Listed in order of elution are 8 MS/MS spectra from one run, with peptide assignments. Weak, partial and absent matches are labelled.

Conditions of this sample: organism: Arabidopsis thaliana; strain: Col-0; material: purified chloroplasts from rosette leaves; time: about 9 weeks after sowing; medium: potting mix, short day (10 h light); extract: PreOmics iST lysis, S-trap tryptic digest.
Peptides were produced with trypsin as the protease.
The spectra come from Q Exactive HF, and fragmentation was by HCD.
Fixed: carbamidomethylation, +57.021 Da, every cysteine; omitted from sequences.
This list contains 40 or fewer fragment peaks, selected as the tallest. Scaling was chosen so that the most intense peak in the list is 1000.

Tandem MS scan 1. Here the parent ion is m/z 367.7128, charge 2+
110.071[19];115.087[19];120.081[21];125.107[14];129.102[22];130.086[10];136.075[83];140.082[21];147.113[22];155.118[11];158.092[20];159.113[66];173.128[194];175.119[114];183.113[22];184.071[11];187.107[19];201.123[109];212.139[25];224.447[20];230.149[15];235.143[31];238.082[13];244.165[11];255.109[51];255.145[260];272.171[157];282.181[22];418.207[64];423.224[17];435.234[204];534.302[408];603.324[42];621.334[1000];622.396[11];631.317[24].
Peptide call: LSKGSSR, less likely
Neutral mass: 733.411 Da
What each peak is: 175.119 (y1), 534.302 (y5), 621.334 (y6), 201.123 (b2), 158.092 (y1-NH3), 603.324 (y6-H2O), 183.113 (b2-H2O), 173.128 (a2)

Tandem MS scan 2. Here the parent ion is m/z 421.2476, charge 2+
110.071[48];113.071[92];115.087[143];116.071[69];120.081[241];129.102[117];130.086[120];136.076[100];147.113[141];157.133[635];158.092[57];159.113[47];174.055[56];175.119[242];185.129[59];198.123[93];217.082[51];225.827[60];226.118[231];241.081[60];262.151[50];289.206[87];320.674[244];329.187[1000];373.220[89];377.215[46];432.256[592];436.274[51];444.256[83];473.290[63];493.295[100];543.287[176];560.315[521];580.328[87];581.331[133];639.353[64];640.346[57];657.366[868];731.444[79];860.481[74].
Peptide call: ALPQGLSR, highly likely
Mass error: -1.3 ppm; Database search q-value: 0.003; Neutral mass: 840.481 Da
What each peak is: 175.119 (y1), 262.151 (y2), 432.256 (y4), 560.315 (y5), 657.366 (y6), 329.187 (y6++), 185.129 (b2), 158.092 (y1-NH3), 543.287 (y5-NH3), 639.353 (y6-H2O), 640.346 (y6-NH3), 320.674 (y6-NH3++), 377.215 (y7-NH3++), 157.133 (a2), 198.123 (int(PQ-CO)), 226.118 (int(PQ))

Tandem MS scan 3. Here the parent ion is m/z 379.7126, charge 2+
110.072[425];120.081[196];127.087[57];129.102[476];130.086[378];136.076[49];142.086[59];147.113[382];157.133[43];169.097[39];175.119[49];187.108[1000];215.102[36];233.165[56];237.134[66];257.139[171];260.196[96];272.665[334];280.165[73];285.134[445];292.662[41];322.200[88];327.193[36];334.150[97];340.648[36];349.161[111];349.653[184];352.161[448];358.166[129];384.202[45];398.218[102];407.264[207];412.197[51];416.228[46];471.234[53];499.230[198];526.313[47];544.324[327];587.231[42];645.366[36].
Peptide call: DVPRSGK, about even
Neutral mass: 757.411 Da
What each peak is: 147.113 (y1), 544.324 (y5), 272.665 (y5++), 322.200 (y6++), 215.102 (b2), 129.102 (y1-H2O), 130.086 (y1-NH3), 526.313 (y5-H2O), 187.108 (a2), 398.218 (int(PRSG))

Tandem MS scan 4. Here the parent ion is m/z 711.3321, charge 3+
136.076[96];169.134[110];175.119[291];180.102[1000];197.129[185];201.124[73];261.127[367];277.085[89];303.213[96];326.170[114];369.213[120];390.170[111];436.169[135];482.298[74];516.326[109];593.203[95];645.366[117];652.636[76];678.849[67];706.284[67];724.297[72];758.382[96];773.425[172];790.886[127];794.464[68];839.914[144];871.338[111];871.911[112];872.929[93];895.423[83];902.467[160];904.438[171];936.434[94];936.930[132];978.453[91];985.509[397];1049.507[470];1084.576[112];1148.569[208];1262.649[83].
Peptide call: unknown
Neutral mass: 2130.974 Da

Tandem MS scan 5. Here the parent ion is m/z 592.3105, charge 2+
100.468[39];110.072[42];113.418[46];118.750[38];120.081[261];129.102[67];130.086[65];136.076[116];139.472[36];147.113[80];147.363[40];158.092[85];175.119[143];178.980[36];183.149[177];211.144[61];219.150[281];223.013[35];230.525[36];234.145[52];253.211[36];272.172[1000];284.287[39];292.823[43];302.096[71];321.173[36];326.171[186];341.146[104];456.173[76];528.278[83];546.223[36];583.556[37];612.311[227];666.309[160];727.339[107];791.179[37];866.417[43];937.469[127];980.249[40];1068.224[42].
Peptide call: FVPLDPQDPR, highly likely
Mass error: +2.6 ppm; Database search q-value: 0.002; Neutral mass: 1182.606 Da
What each peak is: 175.119 (y1), 272.172 (y2), 612.311 (y5), 727.339 (y6), 937.469 (y8), 158.092 (y1-NH3), 219.150 (a2), 183.149 (int(PL-CO)), 211.144 (int(PL)), 326.171 (int(PLD)), 341.146 (int(DPQ)), 456.173 (int(DPQD)), 666.309 (int(PLDPQD)), 120.081 (Imm-F)

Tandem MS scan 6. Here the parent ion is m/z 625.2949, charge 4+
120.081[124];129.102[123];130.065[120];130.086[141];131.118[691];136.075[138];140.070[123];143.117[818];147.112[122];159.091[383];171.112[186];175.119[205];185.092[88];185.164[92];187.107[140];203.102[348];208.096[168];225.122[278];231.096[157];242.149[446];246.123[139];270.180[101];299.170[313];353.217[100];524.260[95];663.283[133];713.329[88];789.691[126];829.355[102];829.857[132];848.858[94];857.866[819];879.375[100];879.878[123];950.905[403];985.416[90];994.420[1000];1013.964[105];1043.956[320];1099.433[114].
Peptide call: IQGLM[+15.9949]TSTEWDECSSWLPTLK, about even
Neutral mass: 2497.150 Da
What each peak is: 147.112 (y1), 1043.956 (y17++), 242.149 (b2), 299.170 (b3), 129.102 (y1-H2O), 130.086 (y1-NH3), 225.122 (b2-NH3), 159.091 (Imm-W)

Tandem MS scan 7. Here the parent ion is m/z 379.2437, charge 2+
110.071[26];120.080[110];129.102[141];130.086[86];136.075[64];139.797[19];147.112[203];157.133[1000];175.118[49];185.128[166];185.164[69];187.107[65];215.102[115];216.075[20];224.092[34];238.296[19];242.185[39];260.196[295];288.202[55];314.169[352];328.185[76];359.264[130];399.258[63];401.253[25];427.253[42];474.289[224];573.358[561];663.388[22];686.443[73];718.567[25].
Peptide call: ALVDVLK, almost certain
Mass error: -2.2 ppm; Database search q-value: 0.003; Neutral mass: 756.473 Da
What each peak is: 147.112 (y1), 260.196 (y2), 359.264 (y3), 474.289 (y4), 573.358 (y5), 686.443 (y6), 185.128 (b2), 129.102 (y1-H2O), 130.086 (y1-NH3), 242.185 (y2-H2O), 157.133 (a2), 187.107 (int(VD-CO)), 215.102 (int(VD)), 314.169 (int(VDV)), 328.185 (int(LVD)), 427.253 (int(LVDV))

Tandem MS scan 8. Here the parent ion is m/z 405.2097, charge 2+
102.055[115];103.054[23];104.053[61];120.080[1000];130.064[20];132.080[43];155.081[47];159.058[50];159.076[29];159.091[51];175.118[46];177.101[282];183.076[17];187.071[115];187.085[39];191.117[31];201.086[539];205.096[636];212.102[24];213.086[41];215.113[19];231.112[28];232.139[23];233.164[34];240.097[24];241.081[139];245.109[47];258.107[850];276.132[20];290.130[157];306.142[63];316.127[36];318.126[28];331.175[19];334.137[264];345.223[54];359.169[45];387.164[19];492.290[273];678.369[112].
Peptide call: no reliable match
Neutral mass: 808.405 Da